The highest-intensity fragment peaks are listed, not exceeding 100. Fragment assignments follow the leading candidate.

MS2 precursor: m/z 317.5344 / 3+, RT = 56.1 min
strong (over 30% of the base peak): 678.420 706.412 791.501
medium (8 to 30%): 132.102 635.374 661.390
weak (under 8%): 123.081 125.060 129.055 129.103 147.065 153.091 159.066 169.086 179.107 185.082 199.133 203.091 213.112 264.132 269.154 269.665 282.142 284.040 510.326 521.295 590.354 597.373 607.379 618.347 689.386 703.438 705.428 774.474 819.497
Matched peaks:
* 132.102 = y1 +L
* 269.665 = b5^2
* 635.374 = b6 +P
* 706.412 = b7 +A
* 819.497 = b8 +L
* 521.295 = b5-NH3
* 618.347 = b6-NH3
* 689.386 = b7-NH3
* 607.379 = a6
* 678.420 = a7
* 791.501 = a8
Possible sequences:
#1 APRRGPALL - probable
#2 GPRARPALL - outside chance
Different peptides fit this precursor.
Modifications: none; Chemical formula: C42H75N15O10; Precursor error: -0.8 ppm; Matched intensity: 79%; Bonds covered: 4 of 8; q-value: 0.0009; From protein: DNA excision repair protein ERCC-6 (ERCC6, Q03468); Protein positions: 65-73; Protein's organism: Homo sapiens; Order not fixed by the main ion series: A1-G5

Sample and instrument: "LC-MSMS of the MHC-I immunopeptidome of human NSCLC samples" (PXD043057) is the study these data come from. In terms of species, the sample is from Homo sapiens. The peptides under study were measured in the absence of a protease digestion step. The peptides were measured on orbitrap.